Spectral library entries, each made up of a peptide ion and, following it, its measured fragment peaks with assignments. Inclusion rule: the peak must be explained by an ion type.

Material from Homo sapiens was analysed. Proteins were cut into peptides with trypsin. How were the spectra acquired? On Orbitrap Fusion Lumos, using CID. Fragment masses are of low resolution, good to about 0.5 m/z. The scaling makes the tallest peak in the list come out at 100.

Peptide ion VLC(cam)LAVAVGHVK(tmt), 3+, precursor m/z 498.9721
(185.2, 8) a2
(213.2, 7) b2
(373.2, 7) b3
(376.2, 14) y1
(377.1, 3) y1+i
(420.2, 4) y6^2
(428.3, 14) y10^3
(469.9, 12) y7^2
(486.4, 5) b4
(487.4, 2) b4+i
(505.4, 12) y8^2
(557.3, 3) b5
(561.9, 31) y9^2
(642.0, 100) y10^2
(698.5, 6) y11^2
Certainty: 99%